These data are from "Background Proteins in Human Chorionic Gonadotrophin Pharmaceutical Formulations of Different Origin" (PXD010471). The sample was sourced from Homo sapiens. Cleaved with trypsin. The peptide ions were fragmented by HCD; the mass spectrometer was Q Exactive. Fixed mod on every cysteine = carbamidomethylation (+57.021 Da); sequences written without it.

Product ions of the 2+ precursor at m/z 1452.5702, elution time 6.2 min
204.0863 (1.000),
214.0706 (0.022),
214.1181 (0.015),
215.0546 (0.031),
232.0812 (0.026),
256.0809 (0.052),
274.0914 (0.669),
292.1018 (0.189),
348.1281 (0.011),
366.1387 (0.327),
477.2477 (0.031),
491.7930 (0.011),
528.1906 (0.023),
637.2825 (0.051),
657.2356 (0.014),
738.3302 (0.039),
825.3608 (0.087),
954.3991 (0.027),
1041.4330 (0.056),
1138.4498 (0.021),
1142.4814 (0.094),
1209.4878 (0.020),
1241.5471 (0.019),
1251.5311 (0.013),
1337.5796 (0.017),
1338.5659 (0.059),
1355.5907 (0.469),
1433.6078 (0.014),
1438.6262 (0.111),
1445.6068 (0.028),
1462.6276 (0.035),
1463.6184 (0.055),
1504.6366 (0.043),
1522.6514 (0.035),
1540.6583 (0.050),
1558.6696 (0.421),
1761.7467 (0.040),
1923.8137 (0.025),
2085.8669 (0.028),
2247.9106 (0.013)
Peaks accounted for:
ion	m/z
y4+	477.2477
y5+	637.2825
y6+	738.3302
y7+	825.3608
y8+	954.3991
y9+	1041.4330
y10+	1142.4814
y11+	1241.5471
b2+	214.1181
b10+	1138.4498
b11+	1209.4878
HexNAc	204.0863
NeuAc-H2O	274.0914
NeuAc	292.1018
HexHexNAc	366.1387
Hex2HexNAc	528.1906
HexHexNAcNeuAc	657.2356
Y0+	1355.5907
Y1+	1558.6696
Y2+	1761.7467
Y3+	1923.8137
Y4+	2085.8669
Y5+	2247.9106
Interpretation: N[Glycan:HexNAc3Hex4NeuAc1]VTSESTCCVAK (good, 90%)
Formula: C111H186N20O65S2
Monoisotopic mass: 2903.1305 Da
Intensity explained: 86%
Bond coverage: 10 of 11
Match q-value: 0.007
Source protein: Glycoprotein hormones alpha chain (CGA, P01215)
Protein's organism: Homo sapiens
Neutral mass: 2903.126 Da